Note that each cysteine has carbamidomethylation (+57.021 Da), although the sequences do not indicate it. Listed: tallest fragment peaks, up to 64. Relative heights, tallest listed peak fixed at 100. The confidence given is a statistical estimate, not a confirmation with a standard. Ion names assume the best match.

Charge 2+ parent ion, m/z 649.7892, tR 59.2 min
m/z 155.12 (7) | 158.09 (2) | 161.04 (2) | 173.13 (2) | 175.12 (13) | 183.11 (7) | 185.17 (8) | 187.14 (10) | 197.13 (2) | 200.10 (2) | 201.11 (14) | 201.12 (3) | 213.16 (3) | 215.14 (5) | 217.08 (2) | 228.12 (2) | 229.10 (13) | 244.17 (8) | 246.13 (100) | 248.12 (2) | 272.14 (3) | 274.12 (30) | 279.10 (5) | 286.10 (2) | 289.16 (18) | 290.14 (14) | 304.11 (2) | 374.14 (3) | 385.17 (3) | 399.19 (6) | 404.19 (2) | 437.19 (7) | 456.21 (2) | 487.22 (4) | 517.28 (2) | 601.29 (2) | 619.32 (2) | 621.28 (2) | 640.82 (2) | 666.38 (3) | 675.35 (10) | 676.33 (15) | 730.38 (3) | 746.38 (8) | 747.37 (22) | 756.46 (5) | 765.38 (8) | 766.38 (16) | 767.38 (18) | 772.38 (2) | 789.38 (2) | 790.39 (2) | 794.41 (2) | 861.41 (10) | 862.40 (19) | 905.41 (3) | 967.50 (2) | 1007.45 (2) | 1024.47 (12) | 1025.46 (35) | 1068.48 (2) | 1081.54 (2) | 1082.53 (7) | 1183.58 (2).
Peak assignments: y1 +R at 175.12, y2 +D at 290.14, y6 at 676.33, y7 +A at 747.37, y8 +D at 862.40, y9 +Y at 1025.46, b2 +CL at 274.12, b3 +Y at 437.19, y1-NH3 at 158.09, y2-H2O at 272.14, y5-H2O at 601.29, y9-H2O at 1007.45, a2 at 246.13, internal-TL-CO at 187.14, internal-TL-H2O at 197.13, internal-TL at 215.14, internal-YD at 279.10
Potential peptides:
1. CLYDAGTLDDR - confident
PTMs: only the fixed ones | Molecular formula: C53H83N15O21S | Calculated mass: 1297.5609 Da | Precursor error: +2.3 ppm | Share of listed intensity explained: 54% | Bonds covered: 6 of 10 | From protein: WSC domain-containing protein (THAPSDRAFT_23685, B8C6H6) | Residues: 115-125

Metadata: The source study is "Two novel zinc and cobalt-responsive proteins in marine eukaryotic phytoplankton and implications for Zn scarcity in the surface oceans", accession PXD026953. Experimental condition: organism: Thalassiosira pseudonana; strain: CCMP1335; material: whole cells; treatment: cobalt added (no zinc); time: log phase; medium: EDTA-buffered trace metal seawater medium. The protease here was trypsin. The spectra were recorded on Q Exactive.